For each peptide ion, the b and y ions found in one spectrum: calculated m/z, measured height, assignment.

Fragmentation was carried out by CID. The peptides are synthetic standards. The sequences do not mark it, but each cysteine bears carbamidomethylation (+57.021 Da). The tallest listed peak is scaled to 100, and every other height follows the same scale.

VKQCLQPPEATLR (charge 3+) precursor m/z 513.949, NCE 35
175.12,1 y1 | 195.13,1 y3++
228.17,3 b2 | 258.63,1 b4++
288.20,1 y2 | 295.17,1 y5++
315.18,2 b5++ | 343.70,3 y6++
356.23,3 b3 | 379.20,20 b6++
389.25,1 y3 | 392.22,100 y7++
427.73,4 b7++ | 456.25,5 y8++
460.29,2 y4 | 476.26,3 b8++
516.26,1 b4 | 540.78,1 b9++
576.30,1 b10++ | 589.33,2 y5
592.81,1 y10++ | 629.34,6 b5
656.84,22 y11++ | 683.36,1 b12++
686.38,11 y6 | 720.89,2 y12++
757.40,43 b6 | 783.44,30 y7
854.46,1 b7 | 911.49,1 y8
1024.58,1 y9 | 1080.55,1 b9

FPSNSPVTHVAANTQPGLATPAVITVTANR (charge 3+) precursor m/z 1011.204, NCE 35
289.16,1 y2 | 332.16,1 b3
360.20,2 y3 | 437.26,1 y8++
446.20,1 b4 | 461.25,5 y4
484.24,1 b9++ | 521.31,2 y10++
533.24,2 b5 | 560.32,4 y5
569.29,2 b11++ | 604.81,1 b12++
607.35,1 y12++ | 630.29,2 b6
661.36,14 y6 | 692.40,1 y14++
712.35,3 b14++ | 729.36,2 b7
740.93,63 y15++ | 774.45,12 y7
776.38,47 b15++ | 804.96,5 y16++
824.91,3 b16++ | 830.40,2 b8
853.42,8 b17++ | 855.48,1 y17++
873.52,6 y8 | 909.96,31 b18++
944.55,8 y9 | 945.48,32 b19++
948.02,5 y19++ | 967.46,6 b9
983.54,6 y20++ | 996.00,44 b20++
1041.61,100 y10 | 1044.53,2 b21++
1066.53,8 b10 | 1080.05,1 b22++
1101.60,2 y22++ | 1129.58,16 b23++
1137.57,8 b11 | 1142.65,43 y11
1186.12,13 b24++ | 1208.61,6 b12
1213.69,41 y12 | 1236.65,5 b25++
1250.19,2 y25++ | 1286.18,2 b26++
1293.70,3 y26++ | 1322.65,5 b13
1326.77,6 y13 | 1336.71,2 b27++
1350.72,1 y27++ | 1372.22,2 b28++
1383.80,5 y14 | 1394.24,2 y28++
1423.70,8 b14 | 1442.77,1 y29++
1480.85,56 y15 | 1551.76,36 b15
1608.91,2 y16 | 1648.81,1 b16
1709.95,1 y17 | 1818.91,1 b18
1824.00,1 y18 | 1889.95,1 b19
1966.07,1 y20 | 1991.00,2 b20

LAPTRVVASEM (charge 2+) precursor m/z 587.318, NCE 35
185.13,2 b2 | 270.17,2 b5++
279.10,4 y2 | 282.18,1 b3
366.13,6 y3 | 369.24,1 b7++
383.23,1 b4 | 396.21,1 y7++
404.76,1 b8++ | 437.17,11 y4
446.73,1 y8++ | 448.27,1 b9++
495.26,100 y9++ | 512.79,17 b10++
530.78,3 y10++ | 536.24,4 y5
539.33,2 b5 | 635.31,1 y6
638.40,4 b6 | 737.47,23 b7
791.41,1 y7 | 808.50,16 b8
892.46,1 y8 | 895.54,8 b9
989.51,9 y9 | 1024.58,4 b10
1060.55,1 y10

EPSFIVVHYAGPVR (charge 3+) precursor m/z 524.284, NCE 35
175.12,1 y1 | 186.12,1 y3++
214.63,1 y4++ | 227.10,1 b2
250.15,1 y5++ | 274.19,1 y2
314.13,1 b3 | 331.68,1 y6++
371.24,2 y3 | 400.21,6 y7++
428.26,9 y4 | 449.75,29 y8++
461.20,1 b4 | 499.28,100 y9++
499.30,100 y5 | 536.78,1 b9++
555.82,70 y10++ | 572.30,1 b10++
574.29,1 b5 | 600.81,1 b11++
629.36,4 y11++ | 649.33,1 b12++
662.36,1 y6 | 672.87,9 y12++
673.36,9 b6 | 698.87,1 b13++
721.40,1 y13++ | 772.42,1 b7
799.42,1 y7 | 898.49,1 y8
1297.66,1 b12

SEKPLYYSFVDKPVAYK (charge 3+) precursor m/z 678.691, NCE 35
191.11,1 y3++ | 217.08,1 b2
278.16,1 b5++ | 289.17,1 y5++
310.18,2 y2 | 345.18,2 b3
353.22,4 y6++ | 359.69,1 b6++
381.21,2 y3 | 410.73,1 y7++
441.22,1 b7++ | 442.23,1 b4
460.27,2 y8++ | 480.28,1 y4
484.74,1 b8++ | 533.80,3 y9++
555.31,1 b5 | 558.27,1 b9++
577.32,10 y10++ | 577.33,10 y5
607.81,7 b10++ | 658.85,3 y11++
665.32,1 b11++ | 705.43,5 y6
718.38,6 b6 | 729.37,1 b12++
740.38,6 y12++ | 796.92,4 y13++
820.46,10 y7 | 827.43,1 b14++
845.45,100 y14++ | 862.95,3 b15++
881.44,3 b7 | 909.50,13 y15++
919.52,5 y8 | 944.48,4 b16++
968.47,2 b8 | 974.02,1 y16++
1066.59,2 y9 | 1115.54,2 b9
1153.63,2 y10 | 1214.61,1 b10
1316.69,1 y11 | 1329.64,2 b11
1457.73,1 b12 | 1479.75,1 y12
1554.78,1 b13 | 1592.84,1 y13

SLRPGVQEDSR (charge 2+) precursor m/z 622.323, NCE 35
175.12,1 y1 | 201.12,1 b2
256.15,1 b5++ | 262.15,53 y2
305.69,1 b6++ | 317.64,1 y5++
357.22,8 b3 | 367.18,1 y6++
369.72,1 b7++ | 377.18,3 y3
434.24,1 b8++ | 444.21,2 y8++
454.28,1 b4 | 491.75,1 b9++
506.22,1 y4 | 511.30,1 b5
522.27,1 y9++ | 535.27,1 b10++
610.37,2 b6 | 634.28,1 y5
733.35,1 y6 | 738.43,2 b7
790.37,1 y7 | 867.47,6 b8
887.42,22 y8 | 982.50,100 b9
1043.52,1 y9 | 1069.53,2 b10
1156.61,1 y10

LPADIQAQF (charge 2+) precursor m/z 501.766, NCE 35
166.09,55 y1 | 211.14,48 b2
282.18,48 b3 | 294.14,24 y2
365.18,11 y3 | 397.21,5 b4
493.24,82 y4 | 510.29,9 b5
606.32,1 y5 | 638.35,21 b6
709.39,52 b7 | 721.35,63 y6
792.39,58 y7 | 837.45,100 b8
889.44,33 y8

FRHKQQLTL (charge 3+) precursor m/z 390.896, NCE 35
132.10,6 y1 | 152.59,1 b2++
221.12,1 b3++ | 233.15,5 y2
285.17,1 b4++ | 304.18,3 b2
346.23,1 y3 | 349.20,1 b5++
365.73,1 y6++ | 413.23,2 b6++
434.26,1 y7++ | 441.24,2 b3
469.77,23 b7++ | 474.29,1 y4
512.31,13 y8++ | 520.29,100 b8++
569.33,1 b4 | 602.35,1 y5
697.39,1 b5 | 730.45,1 y6
825.45,1 b6 | 867.50,1 y7
938.53,1 b7